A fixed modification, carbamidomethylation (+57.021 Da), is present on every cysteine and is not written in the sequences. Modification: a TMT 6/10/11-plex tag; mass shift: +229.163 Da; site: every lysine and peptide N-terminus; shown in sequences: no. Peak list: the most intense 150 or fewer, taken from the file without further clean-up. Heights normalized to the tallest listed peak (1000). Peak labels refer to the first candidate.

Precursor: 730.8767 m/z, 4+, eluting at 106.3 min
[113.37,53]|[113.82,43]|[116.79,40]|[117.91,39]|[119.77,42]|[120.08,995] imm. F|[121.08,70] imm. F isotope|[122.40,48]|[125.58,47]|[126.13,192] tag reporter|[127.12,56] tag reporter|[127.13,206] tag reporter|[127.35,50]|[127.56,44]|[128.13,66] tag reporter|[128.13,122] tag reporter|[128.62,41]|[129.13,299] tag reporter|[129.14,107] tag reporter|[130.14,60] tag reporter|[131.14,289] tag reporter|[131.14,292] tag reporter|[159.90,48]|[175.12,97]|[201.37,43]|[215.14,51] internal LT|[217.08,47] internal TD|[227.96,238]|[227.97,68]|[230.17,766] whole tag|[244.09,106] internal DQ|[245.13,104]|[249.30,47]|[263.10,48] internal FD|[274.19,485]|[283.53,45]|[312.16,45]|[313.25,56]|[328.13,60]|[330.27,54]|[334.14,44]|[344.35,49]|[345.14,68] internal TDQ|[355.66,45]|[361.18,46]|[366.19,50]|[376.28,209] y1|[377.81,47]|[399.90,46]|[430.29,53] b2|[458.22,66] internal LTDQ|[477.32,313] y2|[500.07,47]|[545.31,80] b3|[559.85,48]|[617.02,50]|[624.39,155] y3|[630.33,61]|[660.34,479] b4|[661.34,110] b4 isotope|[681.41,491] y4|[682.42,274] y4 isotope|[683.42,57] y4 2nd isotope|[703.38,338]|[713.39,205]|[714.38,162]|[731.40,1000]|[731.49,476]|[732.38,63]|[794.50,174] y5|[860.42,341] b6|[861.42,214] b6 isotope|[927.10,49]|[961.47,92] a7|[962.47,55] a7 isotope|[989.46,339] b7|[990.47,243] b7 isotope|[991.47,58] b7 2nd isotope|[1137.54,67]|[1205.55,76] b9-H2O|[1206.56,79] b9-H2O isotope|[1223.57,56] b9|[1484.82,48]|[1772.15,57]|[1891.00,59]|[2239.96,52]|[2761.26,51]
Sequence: SIDDAEEFSLTDQAFDILGFTK (confidence 0.99)
Theoretical neutral mass: 2919.4795 Da
Bond coverage: 11 of 21
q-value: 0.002
Observed mass: 2919.478 Da

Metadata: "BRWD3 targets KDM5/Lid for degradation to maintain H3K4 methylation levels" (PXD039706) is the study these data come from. Sampled organism(s): Drosophila melanogaster. Sample conditions: material: embryos; time: 18-24 h after egg laying; extract: anti-HA immunoprecipitation; mixed conditions: BRWD3-HA IP and Oregon-R control IP, 3 replicates each. For digestion, trypsin was used. Fragmentation was carried out by HCD, with Orbitrap Fusion as the instrument.